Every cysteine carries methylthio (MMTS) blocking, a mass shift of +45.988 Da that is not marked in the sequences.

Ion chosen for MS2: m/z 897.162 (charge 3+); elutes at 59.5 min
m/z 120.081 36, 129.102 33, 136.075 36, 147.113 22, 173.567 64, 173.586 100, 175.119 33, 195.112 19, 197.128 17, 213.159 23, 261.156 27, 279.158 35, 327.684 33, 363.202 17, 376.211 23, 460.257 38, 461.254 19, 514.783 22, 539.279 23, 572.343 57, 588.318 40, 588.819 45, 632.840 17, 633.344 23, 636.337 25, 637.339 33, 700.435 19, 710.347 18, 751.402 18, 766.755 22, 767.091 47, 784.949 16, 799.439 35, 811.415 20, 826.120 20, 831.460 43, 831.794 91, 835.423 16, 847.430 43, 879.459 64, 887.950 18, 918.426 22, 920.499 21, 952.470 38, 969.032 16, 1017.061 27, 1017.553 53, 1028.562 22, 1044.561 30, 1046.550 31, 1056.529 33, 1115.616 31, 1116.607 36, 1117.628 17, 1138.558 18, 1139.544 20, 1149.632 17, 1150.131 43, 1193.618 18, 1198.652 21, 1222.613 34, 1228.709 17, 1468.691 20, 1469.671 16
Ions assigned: no assignments
Rank 1: none found
Precursor neutral mass: 2688.464 Da

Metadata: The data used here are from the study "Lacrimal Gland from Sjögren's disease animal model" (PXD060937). This sample is of Mus musculus origin. The sample: material: lacrimal gland; strain: NOR/LtJ (NOD-derived); health: Sjögren's disease model (dry eye); time: 38 weeks of age; extract: urea lysate, S-Trap tryptic digest. Proteins were subjected to digestion with trypsin. For these measurements the instrument was Orbitrap Fusion ETD and fragmentation was done by HCD.